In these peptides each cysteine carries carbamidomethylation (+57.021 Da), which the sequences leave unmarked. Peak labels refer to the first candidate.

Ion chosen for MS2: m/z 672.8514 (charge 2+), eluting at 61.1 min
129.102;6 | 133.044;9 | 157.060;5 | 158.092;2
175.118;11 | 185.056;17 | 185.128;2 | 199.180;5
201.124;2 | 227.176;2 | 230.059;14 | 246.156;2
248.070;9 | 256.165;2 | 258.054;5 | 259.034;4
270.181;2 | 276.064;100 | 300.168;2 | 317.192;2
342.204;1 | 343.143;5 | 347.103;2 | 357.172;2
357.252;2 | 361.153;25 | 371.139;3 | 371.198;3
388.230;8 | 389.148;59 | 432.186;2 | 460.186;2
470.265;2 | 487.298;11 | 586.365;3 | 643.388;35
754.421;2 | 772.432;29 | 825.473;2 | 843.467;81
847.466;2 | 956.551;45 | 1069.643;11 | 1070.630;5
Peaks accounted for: 133.04 -> a1 | 158.09 -> y1-17 | 175.12 -> y1 | 185.13 -> int IA | 199.18 -> int II-28 | 227.18 -> int II | 246.16 -> y2 | 248.07 -> a2 | 256.17 -> int GVV | 258.05 -> b2-18 | 270.18 -> int VVA | 276.06 -> b2 | 300.17 -> y3-17 | 317.19 -> y3 | 342.20 -> int DII | 361.15 -> a3 | 371.14 -> b3-18 | 388.23 -> y4 | 389.15 -> b3 | 487.30 -> y5 | 586.37 -> y6 | 643.39 -> y7 | 754.42 -> y8-18 | 772.43 -> y8 | 843.47 -> y9 | 956.55 -> y10 | 1069.64 -> y11
Best match: CDIIAEGVVAAAR (99%)
Mods: only the fixed ones
Precursor error: +1.1 ppm
Share of listed intensity explained: 86%

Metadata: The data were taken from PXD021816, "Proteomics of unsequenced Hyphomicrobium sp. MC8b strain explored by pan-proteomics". The specimen is from Hyphomicrobium sp. MC8b. Recorded for this sample: strain: MC8b; material: cells; medium: mineral minimal medium; time: exponential phase; genome: PRJEB40967. The protease here was trypsin. Instrument | Q Exactive HF.